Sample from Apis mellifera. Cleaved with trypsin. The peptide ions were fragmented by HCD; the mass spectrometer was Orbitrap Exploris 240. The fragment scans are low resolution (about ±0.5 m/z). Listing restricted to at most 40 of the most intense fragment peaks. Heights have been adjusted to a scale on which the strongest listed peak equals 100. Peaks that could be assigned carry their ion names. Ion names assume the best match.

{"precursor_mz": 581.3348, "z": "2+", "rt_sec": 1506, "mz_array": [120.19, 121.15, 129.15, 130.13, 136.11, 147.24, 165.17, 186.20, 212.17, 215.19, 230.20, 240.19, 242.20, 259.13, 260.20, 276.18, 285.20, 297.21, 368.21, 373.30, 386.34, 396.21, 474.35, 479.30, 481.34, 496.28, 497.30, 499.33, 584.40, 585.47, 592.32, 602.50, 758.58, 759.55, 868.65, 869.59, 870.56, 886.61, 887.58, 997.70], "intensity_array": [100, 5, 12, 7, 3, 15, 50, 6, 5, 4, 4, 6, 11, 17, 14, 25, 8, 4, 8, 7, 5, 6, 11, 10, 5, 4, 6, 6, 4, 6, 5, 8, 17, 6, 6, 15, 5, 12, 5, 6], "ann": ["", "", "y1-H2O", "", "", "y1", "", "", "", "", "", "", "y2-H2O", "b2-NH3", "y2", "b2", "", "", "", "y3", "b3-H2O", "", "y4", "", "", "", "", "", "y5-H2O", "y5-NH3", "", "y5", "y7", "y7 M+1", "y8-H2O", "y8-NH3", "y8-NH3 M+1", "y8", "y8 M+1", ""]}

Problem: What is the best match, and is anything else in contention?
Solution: {"FQQGVQTLLK": "almost certain, 99%"}

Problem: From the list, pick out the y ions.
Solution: y1, y2, y3, y4, y5, y7 and y8.

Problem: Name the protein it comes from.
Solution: Apolipophorin-III-like protein (A4, A0A8U1C068), residues 134 to 143.

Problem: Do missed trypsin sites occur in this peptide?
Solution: It has none.

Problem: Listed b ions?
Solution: b2.